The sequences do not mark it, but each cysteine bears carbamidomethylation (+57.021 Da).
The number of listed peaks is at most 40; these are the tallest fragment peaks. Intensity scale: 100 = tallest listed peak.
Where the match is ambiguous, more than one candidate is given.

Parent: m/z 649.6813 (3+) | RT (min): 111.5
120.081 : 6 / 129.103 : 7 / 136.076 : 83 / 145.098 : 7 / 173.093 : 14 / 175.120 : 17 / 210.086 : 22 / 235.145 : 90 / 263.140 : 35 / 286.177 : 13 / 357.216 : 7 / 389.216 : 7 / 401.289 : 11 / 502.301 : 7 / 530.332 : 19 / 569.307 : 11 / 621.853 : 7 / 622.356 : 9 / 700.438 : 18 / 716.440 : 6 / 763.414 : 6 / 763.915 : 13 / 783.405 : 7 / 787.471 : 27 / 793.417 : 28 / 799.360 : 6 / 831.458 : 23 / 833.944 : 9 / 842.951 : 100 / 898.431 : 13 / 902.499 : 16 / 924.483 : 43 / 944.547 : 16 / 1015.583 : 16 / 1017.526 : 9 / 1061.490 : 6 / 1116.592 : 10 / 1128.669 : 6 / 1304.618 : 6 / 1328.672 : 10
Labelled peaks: 175.12 is y1 | 401.29 is y3 | 530.33 is y4 | 700.44 is y6 | 787.47 is y7 | 902.50 is y8 | 1017.53 is y9 | 1116.59 is y10 | 1328.67 is y12 | 793.42 is y14(2+) | 842.95 is y15(2+) | 924.48 is y16(2+) | 263.14 is b2 | 1304.62 is b12 | 833.94 is y15-H2O(2+) | 235.15 is a2 | 136.08 is Y immonium
ID: VYVTRPDVDDSGLELLR
Chance of being right: 0.99
Other contenders: -
Elemental formula: C85H139N23O29 | Calculated mass: 1946.0109 Da | Explained intensity: 69%

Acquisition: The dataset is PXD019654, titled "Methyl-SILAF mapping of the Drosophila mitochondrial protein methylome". The sample was prepared from Drosophila melanogaster. The proteins had been digested by trypsin. Fragmentation was done with HCD.